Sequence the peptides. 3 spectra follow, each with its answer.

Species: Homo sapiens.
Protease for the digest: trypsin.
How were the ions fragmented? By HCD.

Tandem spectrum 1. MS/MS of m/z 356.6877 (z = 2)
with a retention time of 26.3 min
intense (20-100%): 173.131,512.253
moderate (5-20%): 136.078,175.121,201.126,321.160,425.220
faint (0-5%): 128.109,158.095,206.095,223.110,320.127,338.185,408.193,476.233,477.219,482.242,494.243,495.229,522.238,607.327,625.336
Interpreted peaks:
- 136.08: immonium Y
- 158.10: y1-NH3
- 173.13: a2
- 175.12: y1
- 201.13: b2
- 321.16: y2-NH3
- 338.19: y2
- 408.19: y3-NH3
- 425.22: y3
- 494.24: y4-H2O
- 495.23: y4-NH3
- 512.25: y4
- 607.33: y5-H2O
- 625.34: y5
Best candidate: SLSSYR - high, 98%
Formula: C30H49N9O11
Error: +8.0 ppm
Neutral mass: 711.361 Da

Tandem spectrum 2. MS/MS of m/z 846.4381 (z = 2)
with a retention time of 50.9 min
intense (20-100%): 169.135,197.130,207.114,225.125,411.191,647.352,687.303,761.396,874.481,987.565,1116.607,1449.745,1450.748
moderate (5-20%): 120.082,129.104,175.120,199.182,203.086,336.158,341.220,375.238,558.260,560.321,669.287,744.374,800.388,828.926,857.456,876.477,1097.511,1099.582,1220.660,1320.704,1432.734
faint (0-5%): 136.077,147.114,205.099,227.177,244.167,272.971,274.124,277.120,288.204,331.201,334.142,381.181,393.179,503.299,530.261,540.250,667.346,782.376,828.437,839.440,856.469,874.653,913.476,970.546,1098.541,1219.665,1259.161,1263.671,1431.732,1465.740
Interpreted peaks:
- 120.08: immonium F
- 175.12: y1
- 199.18: internal LL-CO
- 205.10: internal GF
- 225.13: b2-H2O
- 227.18: internal LL
- 277.12: internal FE
- 288.20: y2
- 334.14: internal EGF
- 341.22: internal LLN
- 375.24: y3
- 411.19: b4-H2O
- 503.30: y4
- 558.26: b5-H2O
- 560.32: y5
- 647.35: y6
- 687.30: b6-H2O
- 744.37: y7-NH3
- 761.40: y7
- 800.39: b7-H2O
- 856.47: y8-H2O
- 857.46: y8-NH3
- 874.48: y8
- 913.48: b8-H2O
- 970.55: y9-NH3
- 987.57: y9
- 1099.58: y10-NH3
- 1116.61: y10
- 1263.67: y11
- 1320.70: y12
- 1431.73: y13-H2O
- 1432.73: y13-H2O iso1
- 1449.75: y13
- 1450.75: y13 iso1
Best candidate: [+42.0106]-ISEGFELLNSGQSIR - high, 99%
Formula: C73H118N20O26
Error: +5.3 ppm
Species: Homo sapiens
Neutral mass: 1690.862 Da

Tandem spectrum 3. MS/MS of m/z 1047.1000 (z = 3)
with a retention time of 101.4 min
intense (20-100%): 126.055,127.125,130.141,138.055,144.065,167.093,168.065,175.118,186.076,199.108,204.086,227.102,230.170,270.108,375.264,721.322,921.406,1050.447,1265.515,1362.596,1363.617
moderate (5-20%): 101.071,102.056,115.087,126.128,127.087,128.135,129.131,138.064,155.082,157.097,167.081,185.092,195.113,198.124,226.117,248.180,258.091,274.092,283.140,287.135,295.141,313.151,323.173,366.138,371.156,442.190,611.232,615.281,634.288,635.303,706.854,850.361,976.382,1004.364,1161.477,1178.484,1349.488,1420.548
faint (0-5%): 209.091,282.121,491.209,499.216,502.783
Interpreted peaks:
- 101.07: immonium Q
- 102.06: immonium E
- 175.12: y1
- 226.12: internal APG
- 270.11: internal PGD
- 287.14: y2-NH3
- 295.14: internal PSQ-H2O
- 313.15: internal PSQ
- 323.17: internal PAPG
- 371.16: internal PGDT
- 442.19: internal EPSQ
- 499.22: internal PGDTQ
- 634.29: y5
- 721.32: y6
- 850.36: y7
- 921.41: y8
- 1050.45: y9
- 1161.48: y10-NH3
- 1265.52: y11
- 1362.60: y12
Best candidate: [+42.0106]-C[+57.0215]PAPGDTQHSEEAEPEPSQEAESGSWER - fairly high, 90%
Formula: C128H187N37O54S
Error: +1.2 ppm
Species: Homo sapiens
Neutral mass: 3138.278 Da